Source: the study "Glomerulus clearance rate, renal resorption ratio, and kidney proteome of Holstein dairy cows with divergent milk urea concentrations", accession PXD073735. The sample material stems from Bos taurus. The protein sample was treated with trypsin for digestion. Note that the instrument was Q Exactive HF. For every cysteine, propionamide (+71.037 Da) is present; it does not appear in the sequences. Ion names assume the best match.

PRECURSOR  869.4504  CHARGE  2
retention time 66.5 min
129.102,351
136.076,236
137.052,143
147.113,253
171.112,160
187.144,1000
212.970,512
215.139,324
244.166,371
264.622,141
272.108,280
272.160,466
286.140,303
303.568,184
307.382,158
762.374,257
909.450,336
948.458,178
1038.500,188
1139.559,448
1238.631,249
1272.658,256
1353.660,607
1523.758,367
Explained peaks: 147.11 y1, 909.45 y7, 1038.50 y8, 1139.56 y9, 1238.63 y10, 1353.66 y11, 1523.76 y13, 762.37 y13 2+, 215.14 b2, 272.16 b3, 129.10 y1-H2O, 187.14 a2, 244.17 a3, 171.11 int. IG, 286.14 int. GLD, 136.08 Imm-Y
Candidate: TIGLDVTEYEDNLKK
Assignment confidence: almost certain, 99%
Elemental formula: C76H124N18O28 | Error: +1.7 ppm | Share of listed intensity explained: 76% | Cleavages seen: 8 of 14 | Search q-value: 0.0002 | From protein: Electron transfer flavoprotein-ubiquinone oxidoreductase, mitochondrial (ETFDH, Q2KIG0) | Location: 427-441 | Protein's organism: Bos taurus | Observed mass: 1736.886 Da | Order not fixed by the main ion series: T1-I2, Y9-K14